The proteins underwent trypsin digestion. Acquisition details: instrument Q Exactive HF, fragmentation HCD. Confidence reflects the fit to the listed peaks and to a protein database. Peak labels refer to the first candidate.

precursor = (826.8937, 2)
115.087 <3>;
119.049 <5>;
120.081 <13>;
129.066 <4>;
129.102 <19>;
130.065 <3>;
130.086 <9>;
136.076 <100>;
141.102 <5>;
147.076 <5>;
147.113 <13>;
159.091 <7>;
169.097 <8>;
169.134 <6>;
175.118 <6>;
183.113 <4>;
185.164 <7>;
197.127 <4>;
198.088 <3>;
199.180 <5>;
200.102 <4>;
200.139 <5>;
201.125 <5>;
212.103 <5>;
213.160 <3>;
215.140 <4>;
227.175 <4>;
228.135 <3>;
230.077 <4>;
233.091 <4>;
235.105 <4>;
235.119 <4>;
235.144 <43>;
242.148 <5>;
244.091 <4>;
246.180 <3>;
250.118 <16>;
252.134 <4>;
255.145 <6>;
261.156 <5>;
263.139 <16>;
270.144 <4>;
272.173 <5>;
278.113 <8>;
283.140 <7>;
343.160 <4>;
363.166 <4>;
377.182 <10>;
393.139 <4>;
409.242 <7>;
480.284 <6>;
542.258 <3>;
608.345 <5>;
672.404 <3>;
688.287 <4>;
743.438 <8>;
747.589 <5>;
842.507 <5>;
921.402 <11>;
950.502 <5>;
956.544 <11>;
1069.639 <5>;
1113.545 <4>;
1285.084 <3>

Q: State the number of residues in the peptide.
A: The peptide has 13 residues.

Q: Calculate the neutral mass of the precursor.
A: By the relation M = (m/z − 1.00728) × 2, M is 1651.773 Da.

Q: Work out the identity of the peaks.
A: 147.113: y(1)+ +K; 246.180: y(2)+ +V; 409.242: y(3)+ +Y; 480.284: y(4)+ +A; 608.345: y(5)+ +Q; 950.502: y(8)+ +DNI; 1113.545: y(9)+ +Y; 263.139: b(2)+ +YV; 377.182: b(3)+ +N; 129.102: y(1)-H2O+; 130.086: y(1)-NH3+; 235.144: a(2)+; 200.102: int(QA); 200.139: int(NI-CO); 228.135: int(NI); 230.077: int(DN); 235.105: int(AY); 242.148: int(IQ); 250.118: int(NY-CO); 278.113: int(NY); 343.160: int(DNI); 363.166: int(QAY); 393.139: int(YDN); 136.076: immonium Y

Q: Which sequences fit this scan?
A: YVNYYDNIQAYVK - 90%

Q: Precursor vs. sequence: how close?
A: The m/z calculates to 826.9014, so the error is -9.3 ppm.

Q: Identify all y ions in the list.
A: y1, y2, y3, y4, y5, y8 and y9.

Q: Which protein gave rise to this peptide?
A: E1 ubiquitin-activating enzyme (PF3D7_1225800, Q8I5F9), residues 968 to 980.

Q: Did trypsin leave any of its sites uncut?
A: Zero missed sites.